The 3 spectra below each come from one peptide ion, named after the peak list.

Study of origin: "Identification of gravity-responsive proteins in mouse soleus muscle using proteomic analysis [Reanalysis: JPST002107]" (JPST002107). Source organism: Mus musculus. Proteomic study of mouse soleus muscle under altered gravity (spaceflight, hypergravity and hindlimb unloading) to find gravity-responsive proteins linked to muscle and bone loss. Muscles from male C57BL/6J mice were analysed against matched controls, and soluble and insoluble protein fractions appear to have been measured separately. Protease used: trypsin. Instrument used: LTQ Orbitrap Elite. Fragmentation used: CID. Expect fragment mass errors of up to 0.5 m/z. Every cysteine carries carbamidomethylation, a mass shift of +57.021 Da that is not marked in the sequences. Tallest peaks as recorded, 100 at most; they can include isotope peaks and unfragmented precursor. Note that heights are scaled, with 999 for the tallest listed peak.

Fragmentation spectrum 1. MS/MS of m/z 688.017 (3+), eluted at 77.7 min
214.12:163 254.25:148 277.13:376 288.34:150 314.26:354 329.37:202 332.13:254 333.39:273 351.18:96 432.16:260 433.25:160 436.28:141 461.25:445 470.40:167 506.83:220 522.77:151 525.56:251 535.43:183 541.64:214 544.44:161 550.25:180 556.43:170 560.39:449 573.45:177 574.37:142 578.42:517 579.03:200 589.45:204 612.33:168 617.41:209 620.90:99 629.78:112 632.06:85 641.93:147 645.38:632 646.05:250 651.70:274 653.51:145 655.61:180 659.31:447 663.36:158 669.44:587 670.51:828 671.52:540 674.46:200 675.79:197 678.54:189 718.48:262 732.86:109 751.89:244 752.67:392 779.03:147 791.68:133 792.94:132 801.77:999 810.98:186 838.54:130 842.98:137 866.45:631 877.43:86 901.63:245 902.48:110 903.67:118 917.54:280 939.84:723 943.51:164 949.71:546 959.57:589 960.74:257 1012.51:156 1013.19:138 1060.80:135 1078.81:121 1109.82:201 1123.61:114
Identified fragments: 333.39 [y3]; 432.16 [y4]; 917.54 [y9]; 645.38 [y13^2]; 801.77 [y16^2]; 866.45 [y17^2]; 939.84 [y18^2]; 332.13 [b3]; 461.25 [b4]; 573.45 [b11^2]; 314.26 [b3-H2O]; 943.51 [b9-H2O]; 560.39 [y5 or b5]; 659.31 [b13^2 or y19^3]; 674.46 [y6 or b6]; 751.89 [y15^2 or b15^2]
Peptide call: SPFEVNVGMALGDANKVSAR
Confidence: 90%
Precursor neutral mass: 2061.029 Da

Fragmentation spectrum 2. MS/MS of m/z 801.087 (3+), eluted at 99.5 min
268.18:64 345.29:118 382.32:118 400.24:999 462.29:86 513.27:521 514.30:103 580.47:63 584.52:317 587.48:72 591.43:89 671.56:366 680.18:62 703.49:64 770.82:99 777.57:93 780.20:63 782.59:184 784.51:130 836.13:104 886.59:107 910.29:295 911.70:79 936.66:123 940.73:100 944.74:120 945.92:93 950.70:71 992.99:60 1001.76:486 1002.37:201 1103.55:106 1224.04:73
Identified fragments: 400.24 [y3]; 584.52 [y5]; 671.56 [y6]; 770.82 [y7]; 940.73 [y9]; 1103.55 [y10]; 1002.37 [y18^2]; 1001.76 [b18^2]; 382.32 [y3-H2O or b3-NH3]; 513.27 [y4 or b4]
Peptide call: NRQNCALLEQAYAVVSALPQR
Confidence: 90%
Precursor neutral mass: 2400.239 Da

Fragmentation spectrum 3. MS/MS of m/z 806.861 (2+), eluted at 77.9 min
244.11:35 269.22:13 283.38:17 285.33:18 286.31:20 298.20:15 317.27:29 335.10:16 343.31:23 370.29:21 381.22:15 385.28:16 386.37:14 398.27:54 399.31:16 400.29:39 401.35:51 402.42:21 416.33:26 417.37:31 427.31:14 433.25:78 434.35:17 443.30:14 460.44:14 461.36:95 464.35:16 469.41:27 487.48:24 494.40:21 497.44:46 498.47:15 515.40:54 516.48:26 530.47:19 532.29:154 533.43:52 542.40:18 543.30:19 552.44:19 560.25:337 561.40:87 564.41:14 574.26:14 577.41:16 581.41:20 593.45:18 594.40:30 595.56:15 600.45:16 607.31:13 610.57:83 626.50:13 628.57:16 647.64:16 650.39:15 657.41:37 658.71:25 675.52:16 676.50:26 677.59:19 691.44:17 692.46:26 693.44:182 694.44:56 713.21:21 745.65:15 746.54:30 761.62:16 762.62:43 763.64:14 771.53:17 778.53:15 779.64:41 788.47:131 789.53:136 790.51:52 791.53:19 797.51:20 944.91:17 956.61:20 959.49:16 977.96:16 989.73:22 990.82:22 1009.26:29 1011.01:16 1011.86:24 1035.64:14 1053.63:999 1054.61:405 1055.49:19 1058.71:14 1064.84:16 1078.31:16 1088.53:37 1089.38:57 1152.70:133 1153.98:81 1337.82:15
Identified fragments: 956.61 [y8]; 1053.63 [y9]; 1152.70 [y10]; 461.36 [b4]; 560.25 [b5]; 657.41 [b6]; 433.25 [a4]; 532.29 [a5]; 561.40 [b5 iso1]; 1054.61 [y9 iso1]
Peptide call: GCGWVPFGSLEM[Oxidation]EK
Confidence: 90%
Precursor neutral mass: 1611.707 Da